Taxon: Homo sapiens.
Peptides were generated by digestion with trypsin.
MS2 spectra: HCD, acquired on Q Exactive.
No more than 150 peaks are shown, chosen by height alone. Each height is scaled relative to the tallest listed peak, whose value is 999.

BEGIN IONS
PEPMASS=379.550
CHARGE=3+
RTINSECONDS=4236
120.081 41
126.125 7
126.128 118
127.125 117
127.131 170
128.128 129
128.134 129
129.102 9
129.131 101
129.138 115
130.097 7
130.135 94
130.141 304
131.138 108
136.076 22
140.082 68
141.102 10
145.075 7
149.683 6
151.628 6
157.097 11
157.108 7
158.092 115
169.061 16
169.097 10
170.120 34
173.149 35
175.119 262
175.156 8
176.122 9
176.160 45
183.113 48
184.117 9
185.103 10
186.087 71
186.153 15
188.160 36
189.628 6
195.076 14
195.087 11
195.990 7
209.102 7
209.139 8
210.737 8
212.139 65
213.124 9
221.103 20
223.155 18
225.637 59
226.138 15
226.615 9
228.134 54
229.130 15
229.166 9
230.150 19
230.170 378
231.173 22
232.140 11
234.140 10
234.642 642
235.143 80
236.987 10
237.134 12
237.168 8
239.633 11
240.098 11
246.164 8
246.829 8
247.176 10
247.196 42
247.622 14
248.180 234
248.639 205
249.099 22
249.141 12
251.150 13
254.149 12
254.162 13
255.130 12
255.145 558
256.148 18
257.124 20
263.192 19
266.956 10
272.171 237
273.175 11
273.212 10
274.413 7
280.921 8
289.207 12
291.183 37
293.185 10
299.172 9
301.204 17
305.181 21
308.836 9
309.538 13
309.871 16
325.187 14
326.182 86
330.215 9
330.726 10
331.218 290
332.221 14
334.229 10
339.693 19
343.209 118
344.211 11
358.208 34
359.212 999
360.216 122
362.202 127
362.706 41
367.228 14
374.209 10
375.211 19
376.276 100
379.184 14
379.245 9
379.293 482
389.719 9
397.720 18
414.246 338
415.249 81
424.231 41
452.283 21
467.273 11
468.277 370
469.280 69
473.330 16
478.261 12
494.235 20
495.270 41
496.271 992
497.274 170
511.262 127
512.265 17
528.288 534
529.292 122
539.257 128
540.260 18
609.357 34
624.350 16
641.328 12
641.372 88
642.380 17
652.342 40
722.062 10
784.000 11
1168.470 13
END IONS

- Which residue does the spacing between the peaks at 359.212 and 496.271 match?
  Observed difference: 137.059. Matching residue: histidine (H). Residue mass: 137.059.

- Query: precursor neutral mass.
  The m/z less the proton mass (1.00728), all multiplied by 3, is 1135.628 Da.

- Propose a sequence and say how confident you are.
  (+229.16)-EHLNAAPR [very high, 99%]

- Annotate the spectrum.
  359.212 b1, 496.271 b2, 255.145 y2-NH3, 528.288 y5, 230.170 intact tag, 468.277 a2, 414.246 y4, 130.141 tag reporter, 331.218 a1, 175.119 y1, 272.171 y2, 248.639 b2(2+), 497.274 b2 13C, 127.131 tag reporter, 128.128 tag reporter, 128.134 tag reporter, 362.202 b4(2+), 511.262 y5-NH3, 529.292 y5 13C, 360.216 b1 13C, 126.128 tag reporter, 343.209 y3, 127.125 tag reporter, 158.092 y1-NH3, 129.138 tag reporter, 131.138 tag reporter, 129.131 tag reporter, 130.135 tag reporter, 641.372 y6, 326.182 y3-NH3, 415.249 y4 13C, 186.087 int. NA, 469.280 a2 13C, 228.134 int. LN, 424.231 b6-H2O(2+), 362.706 b4(2+) 13C, 609.357 b3, 231.173 intact tag 13C, 305.181 b3(2+), 257.124 int. NAA, 256.148 y2-NH3 13C, 223.155 int. HL-CO, 397.720 b5(2+), 512.265 y5-NH3 13C, 642.380 y6 13C, 624.350 y6-NH3, 332.221 a1 13C, 254.162 y2-H2O, 251.150 int. HL, 478.261 b2-H2O, 249.141 b2(2+) 13C, 239.633 b2-H2O(2+), 344.211 y3 13C, 273.175 y2 13C, 169.097 int. AP, 141.102 int. AP-CO, 389.719 y7(2+), 299.172 int. LNA, 176.122 y1 13C, 157.108 y1-H2O, 126.125 tag reporter

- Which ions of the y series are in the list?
  y1, y2, y3, y4, y5, y6 and y7.